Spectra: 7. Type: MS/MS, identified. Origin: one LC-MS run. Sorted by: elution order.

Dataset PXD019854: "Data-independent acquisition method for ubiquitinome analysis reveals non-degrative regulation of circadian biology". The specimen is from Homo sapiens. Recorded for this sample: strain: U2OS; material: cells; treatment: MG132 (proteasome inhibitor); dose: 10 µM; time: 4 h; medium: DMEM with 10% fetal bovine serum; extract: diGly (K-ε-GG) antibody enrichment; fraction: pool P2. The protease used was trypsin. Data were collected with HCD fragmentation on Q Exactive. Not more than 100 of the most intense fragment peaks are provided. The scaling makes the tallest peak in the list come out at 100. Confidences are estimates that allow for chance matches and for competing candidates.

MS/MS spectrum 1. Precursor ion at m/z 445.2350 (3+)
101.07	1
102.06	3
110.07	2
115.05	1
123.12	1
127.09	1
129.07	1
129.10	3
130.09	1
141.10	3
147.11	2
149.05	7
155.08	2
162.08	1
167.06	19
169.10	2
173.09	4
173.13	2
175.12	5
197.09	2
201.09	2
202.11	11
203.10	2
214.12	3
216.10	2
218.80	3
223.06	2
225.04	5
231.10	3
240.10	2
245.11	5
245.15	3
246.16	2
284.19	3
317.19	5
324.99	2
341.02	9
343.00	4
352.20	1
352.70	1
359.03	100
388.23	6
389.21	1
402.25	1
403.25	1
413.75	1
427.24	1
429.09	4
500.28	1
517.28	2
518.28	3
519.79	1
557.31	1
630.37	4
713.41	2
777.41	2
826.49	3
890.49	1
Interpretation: VNTELM[Oxidation]K[GG]AAAR (prob. 0.90)
PTMs: oxidation on M6 and a diglycine remnant of ubiquitin on K7
Calculated monoisotopic mass: 1332.6820 Da
Matched intensity: 14%
Interpreted peaks: Imm-E at 102.06, y1+ at 175.12, b2-NH3+ at 197.09, b2+ at 214.12, y2+ at 246.16, y3+ at 317.19, y4+ at 388.23, y6++ at 389.21, y5+ at 630.37, y6-CH4SO+ at 713.41, y6+ at 777.41, y7-CH4SO+ at 826.49, y7+ at 890.49

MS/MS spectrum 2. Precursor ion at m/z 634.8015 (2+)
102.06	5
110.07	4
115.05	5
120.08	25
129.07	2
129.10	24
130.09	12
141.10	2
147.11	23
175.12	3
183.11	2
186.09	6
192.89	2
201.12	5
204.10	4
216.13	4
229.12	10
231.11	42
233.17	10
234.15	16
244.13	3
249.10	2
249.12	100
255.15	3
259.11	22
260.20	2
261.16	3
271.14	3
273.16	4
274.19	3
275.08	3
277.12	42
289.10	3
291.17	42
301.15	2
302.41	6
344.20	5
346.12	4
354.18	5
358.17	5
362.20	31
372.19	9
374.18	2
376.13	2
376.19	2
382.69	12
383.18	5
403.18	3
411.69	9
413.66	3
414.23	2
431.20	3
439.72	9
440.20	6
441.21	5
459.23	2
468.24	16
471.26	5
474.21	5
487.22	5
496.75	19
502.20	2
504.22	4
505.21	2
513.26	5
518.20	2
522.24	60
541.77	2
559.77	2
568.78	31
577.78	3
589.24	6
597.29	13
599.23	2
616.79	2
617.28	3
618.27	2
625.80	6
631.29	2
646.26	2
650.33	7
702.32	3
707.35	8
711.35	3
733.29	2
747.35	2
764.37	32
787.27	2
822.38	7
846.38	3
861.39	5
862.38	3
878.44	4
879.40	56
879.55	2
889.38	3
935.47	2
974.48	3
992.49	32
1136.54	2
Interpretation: EFLDK[GG]C[Carbamidomethyl]AGSK (prob. 0.99)
PTMs: a diglycine remnant of ubiquitin on K5 and carbamidomethylation on C6
Calculated monoisotopic mass: 1267.5867 Da
Matched intensity: 72%
Interpreted peaks: a1+ at 102.06, Imm-F at 120.08, int AG at 129.07, y1-H2O+ at 129.10, y1-NH3+ at 130.09, y1+ at 147.11, int LD-CO at 201.12, y2-H2O+ at 216.13, int LD at 229.12, int FL-CO at 233.17, y2+ at 234.15, a2+ at 249.12, b2-H2O+ at 259.11, int FL at 261.16, y3-H2O+ at 273.16, b2+ at 277.12, int C[Carbamidomethyl]AG at 289.10, y3+ at 291.17, y4-H2O+ at 344.20, int DK[GG] at 358.17, y4+ at 362.20, b3-H2O+ at 372.19, y6-NH3++ at 374.18, int C[Carbamidomethyl]AGS at 376.13, int FLD at 376.19, y6++ at 382.69, int K[GG]C[Carbamidomethyl] at 403.18, y7-H2O++ at 431.20, y7++ at 440.20, int LDK[GG] at 471.26, int K[GG]C[Carbamidomethyl]A at 474.21, b4-H2O+ at 487.22, y8++ at 496.75, y5-H2O+ at 504.22, y5-NH3+ at 505.21, int DK[GG]C[Carbamidomethyl] at 518.20, y5+ at 522.24, int DK[GG]C[Carbamidomethyl]A at 589.24, parent-H2O++ at 625.80, int LDK[GG]C[Carbamidomethyl] at 631.29, y6-NH3+ at 747.35, y6+ at 764.37, y7-H2O+ at 861.39, y7-NH3+ at 862.38, y7+ at 879.40, b6-H2O+ at 889.38, y8-H2O+ at 974.48, y8+ at 992.49

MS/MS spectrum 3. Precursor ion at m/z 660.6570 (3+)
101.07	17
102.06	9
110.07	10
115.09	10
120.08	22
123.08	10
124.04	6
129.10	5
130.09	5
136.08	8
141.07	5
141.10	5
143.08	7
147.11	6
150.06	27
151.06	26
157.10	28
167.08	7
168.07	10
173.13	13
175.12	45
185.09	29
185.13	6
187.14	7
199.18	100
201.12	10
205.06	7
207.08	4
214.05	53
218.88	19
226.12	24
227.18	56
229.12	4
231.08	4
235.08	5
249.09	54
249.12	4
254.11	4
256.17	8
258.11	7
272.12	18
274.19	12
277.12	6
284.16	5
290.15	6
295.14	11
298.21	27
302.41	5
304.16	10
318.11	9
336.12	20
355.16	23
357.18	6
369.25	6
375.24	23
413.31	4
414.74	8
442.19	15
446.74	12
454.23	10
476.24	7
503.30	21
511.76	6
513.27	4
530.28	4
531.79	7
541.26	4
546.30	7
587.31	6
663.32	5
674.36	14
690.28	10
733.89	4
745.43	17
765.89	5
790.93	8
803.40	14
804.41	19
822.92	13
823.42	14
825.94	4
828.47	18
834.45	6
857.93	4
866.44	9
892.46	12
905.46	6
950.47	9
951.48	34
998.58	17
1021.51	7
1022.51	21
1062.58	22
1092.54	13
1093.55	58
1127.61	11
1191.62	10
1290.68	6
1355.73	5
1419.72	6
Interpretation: TM[Oxidation]SPQEVEGLM[Oxidation]K[GG]QTVR (prob. 0.99)
PTMs: oxidation on M2, oxidation on M11 and a diglycine remnant of ubiquitin on K12
Calculated monoisotopic mass: 1978.9452 Da
Matched intensity: 38%
Interpreted peaks: Imm-Q at 101.07, Imm-E at 102.06, y1+ at 175.12, b2-CH4SO+ at 185.09, b2-H2O+ at 231.08, b2+ at 249.09, b3-CH4SO+ at 272.12, y2+ at 274.19, b3-H2O+ at 318.11, b3+ at 336.12, int PQE at 355.16, int QEV at 357.18, y3+ at 375.24, y6-CH4SO++ at 414.74, int SPQE at 442.19, y6++ at 446.74, int PQEV at 454.23, y4+ at 503.30, y8++ at 531.79, y9-H2O++ at 587.31, b6+ at 690.28, y5+ at 745.43, y13-CH4SO++ at 790.93, y13++ at 822.92, y13++ isotope at 823.42, y6-CH4SO+ at 828.47, y14-CH4SO++ at 834.45, y14-NH3++ at 857.93, y14++ at 866.44, y6+ at 892.46, y8-CH4SO+ at 998.58, y8+ at 1062.58, y9-CH4SO+ at 1127.61, y9+ at 1191.62, y10+ at 1290.68, y11-CH4SO+ at 1355.73

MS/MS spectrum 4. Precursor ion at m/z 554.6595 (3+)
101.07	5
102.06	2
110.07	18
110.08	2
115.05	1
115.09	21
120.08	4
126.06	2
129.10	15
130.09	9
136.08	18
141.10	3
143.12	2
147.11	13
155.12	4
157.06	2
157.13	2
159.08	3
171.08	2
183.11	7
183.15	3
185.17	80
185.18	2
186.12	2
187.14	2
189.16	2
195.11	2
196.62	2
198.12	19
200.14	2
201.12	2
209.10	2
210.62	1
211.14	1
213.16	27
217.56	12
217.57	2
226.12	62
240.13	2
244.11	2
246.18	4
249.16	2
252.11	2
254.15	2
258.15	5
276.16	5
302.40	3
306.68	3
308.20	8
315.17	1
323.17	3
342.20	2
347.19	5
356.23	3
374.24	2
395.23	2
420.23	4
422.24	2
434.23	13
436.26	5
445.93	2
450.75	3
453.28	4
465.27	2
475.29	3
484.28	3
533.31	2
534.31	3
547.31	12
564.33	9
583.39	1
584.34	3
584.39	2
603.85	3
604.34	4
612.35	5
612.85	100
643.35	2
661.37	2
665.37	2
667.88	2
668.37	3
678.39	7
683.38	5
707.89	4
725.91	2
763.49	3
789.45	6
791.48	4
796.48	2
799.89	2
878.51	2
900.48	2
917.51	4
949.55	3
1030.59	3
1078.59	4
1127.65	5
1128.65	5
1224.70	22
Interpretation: IVPQPPLQK[GG]LSAEK (prob. 0.99)
PTMs: a diglycine remnant of ubiquitin on K9
Calculated monoisotopic mass: 1660.9512 Da
Matched intensity: 72%
Interpreted peaks: Imm-Q at 101.07, Imm-E at 102.06, y1-H2O+ at 129.10, y1-NH3+ at 130.09, y1+ at 147.11, int SA at 159.08, int LS-H2O at 183.11, int PL-CO at 183.15, a2+ at 185.17, int PP at 195.11, int PQ-CO at 198.12, int LS at 201.12, y4-NH3++ at 209.10, int PL at 211.14, b2+ at 213.16, int PQ at 226.12, y2-H2O+ at 258.15, y2+ at 276.16, int PPL at 308.20, int PQP at 323.17, y3+ at 347.19, int K[GG]L at 356.23, y6++ at 395.23, int PQPP at 420.23, y4+ at 434.23, int QPPL at 436.26, y7-NH3++ at 450.75, int PQPPL at 533.31, y5+ at 547.31, y9++ at 564.33, y10-H2O++ at 603.85, y10-NH3++ at 604.34, y10++ at 612.85, int PQPPLQ at 661.37, y11-H2O++ at 667.88, y11-NH3++ at 668.37, int PPLQK[GG] at 678.39, y6+ at 789.45, int PPLQK[GG]L at 791.48, y7-NH3+ at 900.48, y7+ at 917.51, y8+ at 1030.59, y9+ at 1127.65, y9+ isotope at 1128.65, y10+ at 1224.70

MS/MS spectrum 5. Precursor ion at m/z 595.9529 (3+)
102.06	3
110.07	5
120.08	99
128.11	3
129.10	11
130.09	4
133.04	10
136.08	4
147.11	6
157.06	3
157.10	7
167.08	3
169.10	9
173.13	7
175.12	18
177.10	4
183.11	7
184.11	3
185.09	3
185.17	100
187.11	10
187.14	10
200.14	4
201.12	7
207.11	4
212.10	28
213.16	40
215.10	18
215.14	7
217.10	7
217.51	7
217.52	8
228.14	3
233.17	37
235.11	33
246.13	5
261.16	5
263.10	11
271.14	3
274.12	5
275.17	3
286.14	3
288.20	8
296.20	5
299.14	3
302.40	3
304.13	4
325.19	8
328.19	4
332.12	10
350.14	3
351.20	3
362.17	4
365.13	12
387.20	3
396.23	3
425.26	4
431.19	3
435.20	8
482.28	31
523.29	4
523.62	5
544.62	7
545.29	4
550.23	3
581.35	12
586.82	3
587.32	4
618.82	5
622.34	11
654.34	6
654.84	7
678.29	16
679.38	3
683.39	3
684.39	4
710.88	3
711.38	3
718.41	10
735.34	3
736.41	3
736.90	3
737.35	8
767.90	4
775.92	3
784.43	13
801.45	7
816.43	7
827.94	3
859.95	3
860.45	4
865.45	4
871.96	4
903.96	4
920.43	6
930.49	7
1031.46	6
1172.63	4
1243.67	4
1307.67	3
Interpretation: FIGFC[Carbamidomethyl]IQK[GG]GADC[Carbamidomethyl]GAK (prob. 0.99)
PTMs: carbamidomethylation on C5, a diglycine remnant of ubiquitin on K8 and carbamidomethylation on C12
Calculated monoisotopic mass: 1784.8338 Da
Matched intensity: 27%
Interpreted peaks: Imm-F at 120.08, y1-H2O+ at 129.10, y1-NH3+ at 130.09, Imm-C(cam) at 133.04, y1+ at 147.11, y2-H2O+ at 200.14, y2-NH3+ at 201.12, a2+ at 233.17, b2+ at 261.16, y3+ at 275.17, int GFC[Carbamidomethyl] at 365.13, y4+ at 435.20, y5+ at 550.23, b10++ at 618.82, y7+ at 678.29, y8+ at 920.43, y9-NH3+ at 1031.46

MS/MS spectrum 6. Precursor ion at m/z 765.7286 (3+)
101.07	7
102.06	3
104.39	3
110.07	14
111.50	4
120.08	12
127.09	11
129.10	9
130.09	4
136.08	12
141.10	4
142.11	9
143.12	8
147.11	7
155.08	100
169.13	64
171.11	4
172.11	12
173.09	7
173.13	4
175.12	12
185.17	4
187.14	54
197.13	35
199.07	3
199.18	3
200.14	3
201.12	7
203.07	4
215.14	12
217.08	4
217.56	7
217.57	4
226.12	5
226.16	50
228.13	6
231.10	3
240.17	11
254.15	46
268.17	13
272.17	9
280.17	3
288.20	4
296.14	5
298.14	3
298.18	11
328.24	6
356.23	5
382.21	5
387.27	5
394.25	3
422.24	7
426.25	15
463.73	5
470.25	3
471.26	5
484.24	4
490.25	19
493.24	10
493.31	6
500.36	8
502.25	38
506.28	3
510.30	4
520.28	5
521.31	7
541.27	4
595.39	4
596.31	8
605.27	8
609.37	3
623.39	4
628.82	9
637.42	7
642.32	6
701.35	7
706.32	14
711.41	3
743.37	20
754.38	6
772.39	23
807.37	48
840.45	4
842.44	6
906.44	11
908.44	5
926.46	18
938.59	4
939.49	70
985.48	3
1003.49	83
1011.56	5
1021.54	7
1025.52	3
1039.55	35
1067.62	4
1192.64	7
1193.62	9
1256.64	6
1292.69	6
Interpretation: K[GG]IDTEAPGLPGVPVTTDAM[Oxidation]PR (prob. 0.99)
PTMs: a diglycine remnant of ubiquitin on K1 and oxidation on M19
Calculated monoisotopic mass: 2294.1576 Da
Matched intensity: 51%
Interpreted peaks: Imm-E at 102.06, y1+ at 175.12, int APG at 226.12, int PGV at 254.15, int PGL at 268.17, y2+ at 272.17, int PVT-H2O at 280.17, int EAP at 298.14, int PVT at 298.18, a2+ at 328.24, b2+ at 356.23, int PGLPG at 422.24, y4-CH4SO+ at 426.25, b8++ at 463.73, y9-CH4SO++ at 470.25, b3+ at 471.26, y4+ at 490.25, y9-H2O++ at 493.24, y9++ at 502.25, b9++ at 520.28, int PGLPGV at 521.31, y5-CH4SO+ at 541.27, y5+ at 605.27, y12++ at 628.82, y6-CH4SO+ at 642.32, b5+ at 701.35, y6+ at 706.32, y7-CH4SO+ at 743.37, b6-H2O+ at 754.38, b6+ at 772.39, y7+ at 807.37, y8-CH4SO+ at 842.44, y8+ at 906.44, b8+ at 926.46, y9-CH4SO+ at 939.49, y9-H2O+ at 985.48, y9+ at 1003.49, b9-H2O+ at 1021.54, b9+ at 1039.55, y12-CH4SO+ at 1192.64, b11+ at 1193.62, y12+ at 1256.64, b12+ at 1292.69

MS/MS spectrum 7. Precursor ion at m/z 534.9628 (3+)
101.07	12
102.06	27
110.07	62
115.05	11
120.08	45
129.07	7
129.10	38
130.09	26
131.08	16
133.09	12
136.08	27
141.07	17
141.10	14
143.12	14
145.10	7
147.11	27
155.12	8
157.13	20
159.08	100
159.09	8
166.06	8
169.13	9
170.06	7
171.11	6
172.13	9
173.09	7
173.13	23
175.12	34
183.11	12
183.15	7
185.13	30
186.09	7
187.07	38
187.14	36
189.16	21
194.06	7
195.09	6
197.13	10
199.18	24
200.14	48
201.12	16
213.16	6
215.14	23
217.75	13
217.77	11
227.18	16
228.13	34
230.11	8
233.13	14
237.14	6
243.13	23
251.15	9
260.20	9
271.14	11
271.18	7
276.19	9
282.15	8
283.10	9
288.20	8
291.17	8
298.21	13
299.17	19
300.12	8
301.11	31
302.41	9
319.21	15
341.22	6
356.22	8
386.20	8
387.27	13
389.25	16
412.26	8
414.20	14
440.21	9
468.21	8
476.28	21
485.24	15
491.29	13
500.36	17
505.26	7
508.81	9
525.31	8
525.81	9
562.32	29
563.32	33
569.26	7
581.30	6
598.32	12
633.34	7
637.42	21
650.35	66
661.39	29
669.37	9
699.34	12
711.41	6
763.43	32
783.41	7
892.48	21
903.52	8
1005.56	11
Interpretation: DANIALLELSSSK[GG]K (prob. 0.99)
PTMs: a diglycine remnant of ubiquitin on K13
Calculated monoisotopic mass: 1601.8624 Da
Matched intensity: 36%
Interpreted peaks: Imm-E at 102.06, y1-H2O+ at 129.10, y1-NH3+ at 130.09, y1+ at 147.11, a2+ at 159.08, b2+ at 187.07, b3-H2O+ at 283.10, int IAL at 298.21, int ANI at 299.17, b3+ at 301.11, int LLE at 356.22, a4+ at 386.20, y2+ at 389.25, int NIAL at 412.26, b4+ at 414.20, b5-NH3+ at 468.21, y3+ at 476.28, b5+ at 485.24, y4+ at 563.32, b6-NH3+ at 581.30, b6+ at 598.32, y5+ at 650.35, b7+ at 711.41, y6+ at 763.43, y7+ at 892.48, y8+ at 1005.56